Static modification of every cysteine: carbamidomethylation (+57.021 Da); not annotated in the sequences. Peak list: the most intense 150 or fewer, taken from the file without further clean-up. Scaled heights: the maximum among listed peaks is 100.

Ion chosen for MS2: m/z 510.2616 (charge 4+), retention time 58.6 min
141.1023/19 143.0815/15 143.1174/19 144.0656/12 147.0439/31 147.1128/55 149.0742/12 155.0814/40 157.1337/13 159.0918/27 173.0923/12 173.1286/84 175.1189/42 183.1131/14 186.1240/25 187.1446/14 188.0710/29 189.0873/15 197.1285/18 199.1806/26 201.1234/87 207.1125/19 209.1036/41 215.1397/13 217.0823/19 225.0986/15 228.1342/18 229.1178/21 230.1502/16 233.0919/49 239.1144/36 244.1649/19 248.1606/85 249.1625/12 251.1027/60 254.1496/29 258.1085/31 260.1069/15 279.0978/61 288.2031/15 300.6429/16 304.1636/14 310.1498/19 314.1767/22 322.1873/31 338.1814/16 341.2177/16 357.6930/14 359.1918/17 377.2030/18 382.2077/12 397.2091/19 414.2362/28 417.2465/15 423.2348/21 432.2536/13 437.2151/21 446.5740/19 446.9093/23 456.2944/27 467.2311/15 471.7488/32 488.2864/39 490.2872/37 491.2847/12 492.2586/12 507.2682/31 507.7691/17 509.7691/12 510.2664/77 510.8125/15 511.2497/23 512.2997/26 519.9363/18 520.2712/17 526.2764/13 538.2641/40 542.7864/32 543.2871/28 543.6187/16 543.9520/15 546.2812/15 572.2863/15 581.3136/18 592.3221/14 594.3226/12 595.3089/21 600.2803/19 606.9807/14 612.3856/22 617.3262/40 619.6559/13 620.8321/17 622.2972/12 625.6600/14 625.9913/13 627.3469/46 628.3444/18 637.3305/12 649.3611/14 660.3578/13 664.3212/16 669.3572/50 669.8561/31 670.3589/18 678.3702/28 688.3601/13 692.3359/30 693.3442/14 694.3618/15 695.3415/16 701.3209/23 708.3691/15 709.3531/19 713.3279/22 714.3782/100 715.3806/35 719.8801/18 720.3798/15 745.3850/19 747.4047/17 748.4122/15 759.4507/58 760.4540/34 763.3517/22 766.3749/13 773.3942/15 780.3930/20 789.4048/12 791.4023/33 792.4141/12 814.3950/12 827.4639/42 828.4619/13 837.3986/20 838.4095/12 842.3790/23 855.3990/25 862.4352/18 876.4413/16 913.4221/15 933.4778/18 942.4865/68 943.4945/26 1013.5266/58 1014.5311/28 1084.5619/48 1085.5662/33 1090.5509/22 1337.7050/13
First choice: YDIAHTPGVAADLSHIETK (almost certain, 99%)
Mods: none
Molecular formula: C90H140N24O30
Calculated mass: 2037.0167 Da
Mass error: +0.3 ppm
Share of listed intensity explained: 44%
Taxon: Homo sapiens
Observed mass: 2037.017 Da
Stretches of unproven order: I3-H5
Fragment assignments: {"714.3782": "y6", "248.1606": "y2", "942.4865": "y8", "279.0978": "b2", "251.1027": "a2", "1013.5266": "y9", "147.1128": "y1", "669.3572": "y13(2+)", "1084.5619": "y10", "627.3469": "y5", "827.4639": "y7", "490.2872": "y4", "715.3806": "y6+i", "1085.5662": "y10+i", "471.7488": "y8(2+)", "542.7864": "y10(2+)", "258.1085": "AAD internal", "322.1873": "IAH internal", "507.2682": "y9(2+)", "669.8561": "y13(2+)+i", "254.1496": "PGV internal", "414.2362": "y7(2+)", "1014.5311": "y9+i", "543.2871": "y10(2+)+i", "943.4945": "y8+i", "855.3990": "b8", "511.2497": "PGVAAD internal", "701.3209": "b6", "446.9093": "y13(3+)+i", "314.1767": "y5(2+)", "437.2151": "DIAH internal", "423.2348": "IAHT internal", "446.5740": "y13(3+)", "310.1498": "AHT internal", "600.2803": "b5", "377.2030": "y3", "670.3589": "y13(2+)+2i", "628.3444": "y5+i", "228.1342": "GVA internal", "719.8801": "y14(2+)", "359.1918": "y3-18", "620.8321": "y12(2+)", "507.7691": "y9(2+)+i", "230.1502": "y2-18", "338.1814": "LSH internal", "300.6429": "b5(2+)", "572.2863": "a5", "720.3798": "y14(2+)+i", "625.6600": "y18(3+)", "357.6930": "y6(2+)", "592.3221": "y11(2+)", "660.3578": "y13-18(2+)", "828.4619": "y7+i", "625.9913": "y18(3+)+i", "1337.7050": "y13", "249.1625": "y2+i"}

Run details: The sample originates from Homo sapiens. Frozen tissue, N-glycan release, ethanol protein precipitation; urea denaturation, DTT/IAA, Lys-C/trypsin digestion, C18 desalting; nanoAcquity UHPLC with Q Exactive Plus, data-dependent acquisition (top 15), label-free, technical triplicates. Sample conditions: material: lung tissue; clinical group: lung adenocarcinoma tumor; method: nanoLC-MS/MS, Q Exactive Plus, data-dependent, label-free. Ion dissociation was performed by HCD.